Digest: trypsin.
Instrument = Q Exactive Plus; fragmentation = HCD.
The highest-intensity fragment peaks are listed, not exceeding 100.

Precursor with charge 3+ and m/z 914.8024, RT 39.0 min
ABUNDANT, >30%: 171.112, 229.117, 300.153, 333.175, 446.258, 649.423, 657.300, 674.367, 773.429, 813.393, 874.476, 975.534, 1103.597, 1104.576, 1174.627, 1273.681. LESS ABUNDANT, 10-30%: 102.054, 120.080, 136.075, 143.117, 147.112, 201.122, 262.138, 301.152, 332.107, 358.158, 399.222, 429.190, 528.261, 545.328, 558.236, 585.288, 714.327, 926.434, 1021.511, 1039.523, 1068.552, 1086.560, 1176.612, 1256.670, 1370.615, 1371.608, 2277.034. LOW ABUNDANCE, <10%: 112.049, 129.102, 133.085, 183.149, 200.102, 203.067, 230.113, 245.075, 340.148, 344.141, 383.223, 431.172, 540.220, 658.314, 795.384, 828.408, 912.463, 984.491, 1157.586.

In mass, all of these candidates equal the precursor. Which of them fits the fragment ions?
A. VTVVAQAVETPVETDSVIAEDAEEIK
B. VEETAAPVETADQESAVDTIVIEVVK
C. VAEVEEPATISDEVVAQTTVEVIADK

Option C. Count the b and y ions that match: 2 for A, 4 for B and 20 for C.

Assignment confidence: 0.99
Fragment annotation: {"102.05": "imm E", "129.10": "y1-H2O", "143.12": "a2", "147.11": "y1", "171.11": "b2", "200.10": "internal AQ", "201.12": "internal IS", "203.07": "internal SD", "229.12": "internal EV", "230.11": "internal QT", "245.08": "internal DE", "262.14": "y2", "300.15": "b3", "332.11": "internal SDE", "333.18": "y3", "340.15": "internal EVE-H2O", "344.14": "internal DEV", "358.16": "internal EVE", "399.22": "b4", "431.17": "internal SDEV", "446.26": "y4", "528.26": "b5", "545.33": "y5", "585.29": "internal PATISD", "657.30": "b6", "674.37": "y6", "773.43": "y7", "874.48": "y8", "926.43": "b9", "975.53": "y9", "1021.51": "b10-H2O", "1039.52": "b10", "1086.56": "y10-NH3", "1103.60": "y10", "1157.59": "y11-NH3", "1174.63": "y11", "1256.67": "y12-NH3", "1273.68": "y12", "1370.62": "b13"}